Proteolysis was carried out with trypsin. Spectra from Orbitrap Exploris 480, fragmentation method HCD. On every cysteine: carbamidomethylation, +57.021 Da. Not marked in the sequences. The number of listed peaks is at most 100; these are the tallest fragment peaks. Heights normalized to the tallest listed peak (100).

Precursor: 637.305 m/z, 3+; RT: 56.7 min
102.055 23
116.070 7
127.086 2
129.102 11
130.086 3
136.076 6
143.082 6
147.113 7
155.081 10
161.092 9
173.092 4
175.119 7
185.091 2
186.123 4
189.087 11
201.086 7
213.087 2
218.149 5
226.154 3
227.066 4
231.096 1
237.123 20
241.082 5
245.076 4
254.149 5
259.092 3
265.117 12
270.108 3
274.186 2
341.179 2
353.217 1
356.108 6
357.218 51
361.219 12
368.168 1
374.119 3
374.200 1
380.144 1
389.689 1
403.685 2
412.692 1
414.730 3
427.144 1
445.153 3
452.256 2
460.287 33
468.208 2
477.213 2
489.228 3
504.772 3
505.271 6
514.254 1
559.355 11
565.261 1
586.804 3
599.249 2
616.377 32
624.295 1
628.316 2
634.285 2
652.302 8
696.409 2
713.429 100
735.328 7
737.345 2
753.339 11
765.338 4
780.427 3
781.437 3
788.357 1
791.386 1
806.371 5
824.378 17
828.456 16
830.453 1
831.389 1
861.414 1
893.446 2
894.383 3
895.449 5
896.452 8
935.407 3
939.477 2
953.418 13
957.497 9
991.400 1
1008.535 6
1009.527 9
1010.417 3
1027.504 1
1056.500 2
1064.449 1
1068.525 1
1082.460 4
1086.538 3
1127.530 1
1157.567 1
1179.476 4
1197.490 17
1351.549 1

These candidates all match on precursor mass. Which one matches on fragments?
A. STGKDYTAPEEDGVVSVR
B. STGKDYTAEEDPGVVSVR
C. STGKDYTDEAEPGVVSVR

Choice B (STGKDYTAEEDPGVVSVR).

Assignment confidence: very likely, 90%
Assignments: 102.06 -> imm E, 127.09 -> int. PG-28, 136.08 -> imm Y, 155.08 -> int. PG, 161.09 -> a2, 173.09 -> int. TA, 175.12 -> y1, 185.09 -> int. DP-28, 186.12 -> int. GK, 189.09 -> b2, 201.09 -> int. AE, 213.09 -> int. DP, 227.07 -> int. ED-18, 231.10 -> int. EE-28, 237.12 -> int. YT-28, 241.08 -> int. EE-18, 245.08 -> int. ED, 254.15 -> int. PGV, 259.09 -> int. EE, 265.12 -> int. YT, 270.11 -> int. DPG, 274.19 -> y2, 353.22 -> int. PGVV, 356.11 -> int. EED-18, 357.22 -> y7(2+), 361.22 -> y3, 368.17 -> b7-18(2+), 374.12 -> int. EED, 374.20 -> b4, 380.14 -> int. DYT, 403.69 -> b8-18(2+), 412.69 -> b8(2+), 414.73 -> y8(2+), 445.15 -> int. AEED, 460.29 -> y4, 468.21 -> b9-18(2+), 477.21 -> b9(2+), 489.23 -> b5, 559.36 -> y5, 599.25 -> b11(2+), 616.38 -> y6, 634.29 -> b6-18, 696.41 -> y7-17, 713.43 -> y7, 735.33 -> b7-18, 753.34 -> b7, 806.37 -> b8-18, 824.38 -> b8, 828.46 -> y8, 861.41 -> y16(2+), 935.41 -> b9-18, 953.42 -> b9, 957.50 -> y9, 1064.45 -> b10-18, 1068.53 -> y10-18, 1082.46 -> b10, 1086.54 -> y10, 1157.57 -> y11, 1179.48 -> b11-18, 1197.49 -> b11, 1351.55 -> b13